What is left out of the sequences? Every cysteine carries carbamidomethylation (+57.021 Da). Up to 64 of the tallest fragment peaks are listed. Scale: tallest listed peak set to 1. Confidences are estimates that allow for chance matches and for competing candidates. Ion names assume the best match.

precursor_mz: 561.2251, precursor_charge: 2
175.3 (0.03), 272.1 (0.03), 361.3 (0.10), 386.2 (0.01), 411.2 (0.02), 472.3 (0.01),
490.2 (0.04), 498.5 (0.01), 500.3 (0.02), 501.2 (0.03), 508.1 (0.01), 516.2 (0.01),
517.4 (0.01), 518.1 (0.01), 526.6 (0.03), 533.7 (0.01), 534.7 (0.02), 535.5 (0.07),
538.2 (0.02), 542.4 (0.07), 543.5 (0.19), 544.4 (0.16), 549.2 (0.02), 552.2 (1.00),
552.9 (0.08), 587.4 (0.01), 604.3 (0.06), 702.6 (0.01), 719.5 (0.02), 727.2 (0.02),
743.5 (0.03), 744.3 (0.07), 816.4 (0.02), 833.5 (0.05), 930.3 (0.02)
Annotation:
mz,ion
175.3,y1
272.1,b2-NH3
361.3,y2
501.2,b4-NH3
552.2,p-H2O++
719.5,y5
743.5,b6-H2O
744.3,b6-NH3
833.5,y6
930.3,b7-NH3
Candidate sequences: {"QCNDNEWR": "99%"}
Modified residues: only the fixed ones; Formula: C44H64N16O17S; Precursor mass error: +0.0 ppm; Explained intensity: 59%; Bond coverage: 4 of 7; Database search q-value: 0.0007; Order not shown by the fragments: Q1-C2, D4-E6

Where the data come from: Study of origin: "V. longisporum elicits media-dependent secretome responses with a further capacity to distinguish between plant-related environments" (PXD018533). Organism of origin: Verticillium longisporum. Protein cleavage by trypsin. Spectra were recorded on LTQ Orbitrap Velos using CID fragmentation. Fragments were measured at unit resolution, so match them within 0.5 m/z.